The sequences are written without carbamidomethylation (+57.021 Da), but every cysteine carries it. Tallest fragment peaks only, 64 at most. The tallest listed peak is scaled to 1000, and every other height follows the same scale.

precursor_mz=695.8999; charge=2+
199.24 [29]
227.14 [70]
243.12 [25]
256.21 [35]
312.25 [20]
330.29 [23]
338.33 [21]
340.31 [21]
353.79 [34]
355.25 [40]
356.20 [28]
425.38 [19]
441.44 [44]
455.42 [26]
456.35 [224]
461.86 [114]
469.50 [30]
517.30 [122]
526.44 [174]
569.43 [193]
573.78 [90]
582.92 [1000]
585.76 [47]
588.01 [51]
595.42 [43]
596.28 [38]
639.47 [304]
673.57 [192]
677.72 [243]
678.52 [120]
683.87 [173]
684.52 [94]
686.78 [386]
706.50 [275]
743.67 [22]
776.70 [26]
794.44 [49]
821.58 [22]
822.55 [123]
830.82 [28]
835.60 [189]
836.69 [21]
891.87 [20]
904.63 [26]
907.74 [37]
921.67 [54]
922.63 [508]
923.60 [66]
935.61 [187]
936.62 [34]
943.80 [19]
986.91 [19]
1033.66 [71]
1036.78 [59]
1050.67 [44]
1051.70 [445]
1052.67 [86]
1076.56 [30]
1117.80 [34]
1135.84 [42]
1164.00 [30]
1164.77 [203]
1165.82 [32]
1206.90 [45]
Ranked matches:
1. LLIESEHLTVAR(+10.01) (prob. 0.99)
PTMs: a heavy SILAC label on R12
Chemical formula: C55[13C]6H105N13[15N]4O19
Monoisotopic mass: 1389.7855 Da
Share of listed intensity explained: 76%
Source protein: Uncharacterized peptidase SAV1708 (SAV1708, Q99TF5)
Protein positions: 93-104
Species: Staphylococcus aureus
Order taken from the database: none
Assigned peaks: y2 at 256.21; y3 at 355.25; y4 at 456.35; y5 at 569.43; y6 at 706.50; y6++ at 353.79; y7 at 835.60; y8 at 922.63; y8++ at 461.86; y9 at 1051.70; y9++ at 526.44; y10 at 1164.77; y10++ at 582.92; y11++ at 639.47; b2 at 227.14; b3 at 340.31; b4 at 469.50; b7 at 822.55; b8 at 935.61; b9 at 1036.78; b10 at 1135.84; b11 at 1206.90; y3-NH3 at 338.33; y8-H2O at 904.63; y9-H2O at 1033.66; y9-H2O++ at 517.30; b10-H2O at 1117.80; a2 at 199.24; a4 at 441.44; parent-H2O++ at 686.78; y7 isotope at 836.69; y8 isotope at 923.60; b8 isotope at 936.62; y9 isotope at 1052.67; y10 isotope at 1165.82

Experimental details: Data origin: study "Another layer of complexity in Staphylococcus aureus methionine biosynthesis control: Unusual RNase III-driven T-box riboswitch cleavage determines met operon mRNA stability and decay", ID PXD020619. In terms of species, the sample is from Staphylococcus aureus subsp. aureus str. Newman. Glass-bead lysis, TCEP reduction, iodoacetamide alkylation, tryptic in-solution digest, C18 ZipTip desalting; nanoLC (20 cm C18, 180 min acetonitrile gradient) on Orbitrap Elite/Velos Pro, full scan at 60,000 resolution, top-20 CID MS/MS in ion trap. Recorded for this sample: strain: Newman; material: cells; medium: chemically defined medium without methionine; treatment: methionine addition after methionine deprivation; dose: 10 mM methionine. Proteins were proteolysed with trypsin. The fragment scans are low resolution (about ±0.5 m/z).